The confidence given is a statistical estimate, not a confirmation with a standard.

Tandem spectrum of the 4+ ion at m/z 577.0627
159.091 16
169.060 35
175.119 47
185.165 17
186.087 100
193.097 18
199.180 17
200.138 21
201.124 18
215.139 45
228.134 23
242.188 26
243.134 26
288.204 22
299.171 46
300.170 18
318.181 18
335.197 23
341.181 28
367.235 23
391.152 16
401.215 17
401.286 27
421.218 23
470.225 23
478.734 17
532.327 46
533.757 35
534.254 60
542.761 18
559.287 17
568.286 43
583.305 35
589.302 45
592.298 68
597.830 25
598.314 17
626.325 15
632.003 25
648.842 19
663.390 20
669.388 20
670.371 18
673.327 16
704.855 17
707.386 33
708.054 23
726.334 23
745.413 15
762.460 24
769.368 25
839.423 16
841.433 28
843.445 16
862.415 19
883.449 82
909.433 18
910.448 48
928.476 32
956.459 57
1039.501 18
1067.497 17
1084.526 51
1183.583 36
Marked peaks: 169.060: b2-NH3, 175.119: y1, 186.087: b2, 200.138: internal-NL-CO, 215.139: internal-EI-CO, 228.134: internal-NL, 242.188: internal-LK, 243.134: internal-EI, 288.204: y2, 299.171: b3, 335.197: y5²⁺, 341.181: internal-KPD, 401.286: y3, 421.218: y7²⁺, 470.225: y8-NH3²⁺, 478.734: y8²⁺, 532.327: y4, 533.757: y9-H2O²⁺, 534.254: y9-NH3²⁺, 542.761: y9²⁺, 583.305: internal-PDKEI, 589.302: y15³⁺, 592.298: y10²⁺, 632.003: y16³⁺, 648.842: y11²⁺, 669.388: y5, 704.855: y12-NH3²⁺, 707.386: y18³⁺, 745.413: y19³⁺, 841.433: y7, 883.449: y15²⁺, 956.459: y8, 1067.497: y9-NH3, 1084.526: y9, 1183.583: y10
Possible sequences:
1) ANLLKPDKEIVQDGDHMIIR, 0.99
Modified residues: none
Error: -1.9 ppm
Share of listed intensity explained: 67%
Backbone bonds with an ion: 15 of 19
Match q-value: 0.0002
Protein's organism: Homo sapiens
Observed mass: 2304.222 Da
Termini: one end was not made by the enzyme

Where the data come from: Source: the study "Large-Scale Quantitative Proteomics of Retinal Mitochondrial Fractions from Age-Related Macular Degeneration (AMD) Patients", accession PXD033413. Sample origin: Homo sapiens. Sample conditions: material: retinal pigment epithelium, organelle-enriched fraction; clinical group: early AMD (Minnesota Grading System stage 2). Digestion protease: trypsin. Analysis was carried out on Orbitrap Fusion Lumos.